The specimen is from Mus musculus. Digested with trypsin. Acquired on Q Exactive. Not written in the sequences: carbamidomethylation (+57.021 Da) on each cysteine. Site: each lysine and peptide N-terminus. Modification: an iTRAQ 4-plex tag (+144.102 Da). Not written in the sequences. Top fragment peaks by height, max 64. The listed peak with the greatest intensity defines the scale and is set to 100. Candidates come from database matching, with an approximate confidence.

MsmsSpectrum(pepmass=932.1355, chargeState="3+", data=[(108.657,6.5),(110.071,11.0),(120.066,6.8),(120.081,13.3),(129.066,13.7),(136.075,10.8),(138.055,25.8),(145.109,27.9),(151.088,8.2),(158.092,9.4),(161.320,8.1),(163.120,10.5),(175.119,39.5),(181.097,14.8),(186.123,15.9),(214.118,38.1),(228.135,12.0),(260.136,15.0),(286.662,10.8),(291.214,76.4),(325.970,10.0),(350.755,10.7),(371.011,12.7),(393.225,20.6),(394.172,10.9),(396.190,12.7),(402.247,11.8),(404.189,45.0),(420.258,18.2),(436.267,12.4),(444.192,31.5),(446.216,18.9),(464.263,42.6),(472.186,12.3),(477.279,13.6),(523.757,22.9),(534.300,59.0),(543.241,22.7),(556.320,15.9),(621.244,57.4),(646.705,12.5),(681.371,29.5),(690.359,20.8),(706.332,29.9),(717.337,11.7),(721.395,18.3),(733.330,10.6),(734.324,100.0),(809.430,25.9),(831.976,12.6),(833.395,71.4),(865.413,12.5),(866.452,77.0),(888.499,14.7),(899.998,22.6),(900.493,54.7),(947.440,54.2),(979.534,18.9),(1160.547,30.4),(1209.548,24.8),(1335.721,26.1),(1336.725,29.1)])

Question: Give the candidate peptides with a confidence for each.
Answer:
  GSDCGIVNVNIPTSGAEIGGAFGGEK - 99%

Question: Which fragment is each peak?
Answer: 120.08 Imm-F, 129.07 internal GA, 145.11 cleaved tag, 186.12 internal VN-CO, 214.12 internal VN, 228.14 internal NI, 291.21 y1, 402.25 y2-H2O, 404.19 b3, 420.26 y2, 477.28 y3, 534.30 y4, 543.24 internal PTSGAE, 621.24 b5, 681.37 y5, 706.33 a6, 734.32 b6, 809.43 y7, 833.40 b7, 866.45 y8, 947.44 b8, 979.53 y9, 1160.55 b10